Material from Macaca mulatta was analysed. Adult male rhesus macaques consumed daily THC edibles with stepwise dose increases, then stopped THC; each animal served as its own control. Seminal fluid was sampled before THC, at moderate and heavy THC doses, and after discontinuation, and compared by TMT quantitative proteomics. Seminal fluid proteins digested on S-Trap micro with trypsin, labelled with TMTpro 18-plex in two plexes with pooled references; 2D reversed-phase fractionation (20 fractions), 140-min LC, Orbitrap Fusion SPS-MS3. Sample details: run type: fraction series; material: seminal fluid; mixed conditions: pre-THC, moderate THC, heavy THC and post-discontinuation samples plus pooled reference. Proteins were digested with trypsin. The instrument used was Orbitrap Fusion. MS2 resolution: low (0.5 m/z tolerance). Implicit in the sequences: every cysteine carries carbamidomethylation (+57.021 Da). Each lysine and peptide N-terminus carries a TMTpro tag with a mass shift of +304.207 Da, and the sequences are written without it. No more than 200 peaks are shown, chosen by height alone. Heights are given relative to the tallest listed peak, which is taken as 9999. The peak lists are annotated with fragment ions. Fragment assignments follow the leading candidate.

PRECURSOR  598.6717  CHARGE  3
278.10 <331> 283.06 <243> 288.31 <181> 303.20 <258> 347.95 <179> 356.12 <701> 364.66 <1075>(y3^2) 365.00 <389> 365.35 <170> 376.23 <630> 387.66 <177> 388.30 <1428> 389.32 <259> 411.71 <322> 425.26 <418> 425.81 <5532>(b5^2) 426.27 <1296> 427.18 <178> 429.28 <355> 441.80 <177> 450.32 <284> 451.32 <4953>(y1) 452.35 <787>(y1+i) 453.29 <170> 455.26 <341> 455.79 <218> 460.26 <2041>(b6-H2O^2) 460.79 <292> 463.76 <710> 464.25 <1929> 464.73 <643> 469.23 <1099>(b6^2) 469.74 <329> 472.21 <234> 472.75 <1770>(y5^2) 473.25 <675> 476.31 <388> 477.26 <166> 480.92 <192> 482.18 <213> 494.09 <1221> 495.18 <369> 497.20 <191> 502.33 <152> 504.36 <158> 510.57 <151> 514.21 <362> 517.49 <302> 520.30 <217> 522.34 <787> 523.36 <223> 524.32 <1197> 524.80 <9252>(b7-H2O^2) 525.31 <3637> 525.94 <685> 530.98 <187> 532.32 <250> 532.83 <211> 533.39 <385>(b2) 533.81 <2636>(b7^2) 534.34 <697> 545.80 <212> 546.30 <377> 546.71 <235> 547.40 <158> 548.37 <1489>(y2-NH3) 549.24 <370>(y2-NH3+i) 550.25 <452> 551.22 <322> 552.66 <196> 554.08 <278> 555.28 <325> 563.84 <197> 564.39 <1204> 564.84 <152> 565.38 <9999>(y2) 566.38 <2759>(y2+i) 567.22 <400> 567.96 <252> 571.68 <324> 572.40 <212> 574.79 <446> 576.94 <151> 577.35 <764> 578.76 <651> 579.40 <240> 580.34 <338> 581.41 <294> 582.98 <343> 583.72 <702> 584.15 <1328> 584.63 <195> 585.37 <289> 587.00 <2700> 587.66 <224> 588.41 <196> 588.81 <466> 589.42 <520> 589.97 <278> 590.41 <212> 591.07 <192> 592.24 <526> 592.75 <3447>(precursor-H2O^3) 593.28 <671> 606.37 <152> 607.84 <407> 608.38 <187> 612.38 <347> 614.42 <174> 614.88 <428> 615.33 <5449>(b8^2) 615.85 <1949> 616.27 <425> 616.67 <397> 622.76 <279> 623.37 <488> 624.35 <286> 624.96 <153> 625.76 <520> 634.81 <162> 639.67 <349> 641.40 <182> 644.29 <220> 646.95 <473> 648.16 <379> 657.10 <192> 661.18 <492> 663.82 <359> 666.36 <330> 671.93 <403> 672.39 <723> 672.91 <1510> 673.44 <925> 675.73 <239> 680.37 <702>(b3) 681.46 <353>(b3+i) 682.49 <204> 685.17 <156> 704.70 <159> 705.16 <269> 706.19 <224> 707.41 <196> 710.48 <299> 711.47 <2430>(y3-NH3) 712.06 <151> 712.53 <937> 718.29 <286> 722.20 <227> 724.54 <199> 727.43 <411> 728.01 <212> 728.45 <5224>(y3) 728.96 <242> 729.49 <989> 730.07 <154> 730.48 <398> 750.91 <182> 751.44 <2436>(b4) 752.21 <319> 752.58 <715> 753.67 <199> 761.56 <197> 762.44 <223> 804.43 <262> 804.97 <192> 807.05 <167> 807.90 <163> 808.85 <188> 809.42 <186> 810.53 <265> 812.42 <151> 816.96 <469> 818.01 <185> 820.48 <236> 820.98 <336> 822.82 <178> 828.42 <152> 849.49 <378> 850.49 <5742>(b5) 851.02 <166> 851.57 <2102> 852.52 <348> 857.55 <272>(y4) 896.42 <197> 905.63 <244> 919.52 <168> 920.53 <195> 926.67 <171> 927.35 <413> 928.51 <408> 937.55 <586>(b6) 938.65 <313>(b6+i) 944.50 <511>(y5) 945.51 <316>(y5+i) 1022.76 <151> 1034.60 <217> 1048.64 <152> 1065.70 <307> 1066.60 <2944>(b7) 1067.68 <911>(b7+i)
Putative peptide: LDFAVSEYNK (prob. 99%)
PTMs: only the fixed ones
Precursor error: +4.2 ppm
Explained intensity: 51%
Cleavages seen: 8 of 9
Protein match: Cystatin-C (CST3, O19092)
Protein's organism: Macaca mulatta
Precursor neutral mass: 1792.993 Da
Peptide ends: one end was not made by the enzyme
Residues the ladder does not order: L1-D2